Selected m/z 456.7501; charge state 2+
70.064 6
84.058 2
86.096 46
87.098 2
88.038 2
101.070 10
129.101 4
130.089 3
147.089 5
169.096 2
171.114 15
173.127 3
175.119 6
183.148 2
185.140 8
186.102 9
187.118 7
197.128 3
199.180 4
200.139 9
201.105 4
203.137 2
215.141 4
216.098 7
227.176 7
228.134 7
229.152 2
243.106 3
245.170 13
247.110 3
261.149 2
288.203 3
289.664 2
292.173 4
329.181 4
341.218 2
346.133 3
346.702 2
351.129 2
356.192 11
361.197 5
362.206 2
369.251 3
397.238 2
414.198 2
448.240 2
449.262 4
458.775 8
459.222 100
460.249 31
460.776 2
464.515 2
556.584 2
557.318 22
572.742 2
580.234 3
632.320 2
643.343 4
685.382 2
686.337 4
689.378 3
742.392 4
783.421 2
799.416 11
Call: LGGQPVWR
Certainty: 0.90
Other contenders: none
Formula: C42H65N13O10
Precursor error: -13.2 ppm
Intensity explained: 35%
Bonds covered: 6 of 7
Protein match: Ribose-5-phosphate isomerase A (rpiA, G4SV01)
Order not shown by the fragments: P5-V6
Explained peaks:
70.064 6 imm. P
84.058 2 unknown
86.096 46 imm. L/I
87.098 2 unknown
88.038 2 unknown
101.070 10 imm. Q
129.101 4 unknown
130.089 3 unknown
147.089 5 unknown
169.096 2 unknown
171.114 15 b(2)
173.127 3 unknown
175.119 6 y(1)
183.148 2 unknown
185.140 8 unknown
186.102 9 unknown
187.118 7 unknown
197.128 3 unknown
199.180 4 unknown
200.139 9 a(3)
201.105 4 unknown
203.137 2 unknown
215.141 4 unknown
216.098 7 unknown
227.176 7 unknown
228.134 7 b(3)
229.152 2 unknown
243.106 3 GGQ internal
245.170 13 unknown
247.110 3 unknown
261.149 2 unknown
288.203 3 unknown
289.664 2 unknown
292.173 4 unknown
329.181 4 unknown
341.218 2 unknown
346.133 3 unknown
346.702 2 unknown
351.129 2 unknown
356.192 11 b(4)
361.197 5 y(2)
362.206 2 unknown
369.251 3 unknown
397.238 2 unknown
414.198 2 unknown
448.240 2 precursor-NH3^2+
449.262 4 unknown
458.775 8 unknown
459.222 100 unknown
460.249 31 unknown
460.776 2 unknown
464.515 2 unknown
556.584 2 unknown
557.318 22 y(4)
572.742 2 unknown
580.234 3 unknown
632.320 2 unknown
643.343 4 unknown
685.382 2 y(5)
686.337 4 unknown
689.378 3 unknown
742.392 4 y(6)
783.421 2 unknown
799.416 11 y(7)

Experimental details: The biological source of the sample is Methylotuvimicrobium alcaliphilum 20Z. The study asks how a Methylotuvimicrobium alcaliphilum strain adapted by laboratory evolution to tolerate rhamnolipids differs from its parent when grown on methane without rhamnolipids. The wild-type and adapted (DASS) strains were grown in triplicate in Pi medium under methane–air, and cells were harvested at 24 and 48 h for whole-proteome analysis. Proteomic results were combined with metabolite and fatty acid measurements. Experimental condition: material: cells; medium: Pi medium with methane. Peptides were produced with trypsin as the protease. Instrument: 6550 iFunnel Q-TOF LC/MS.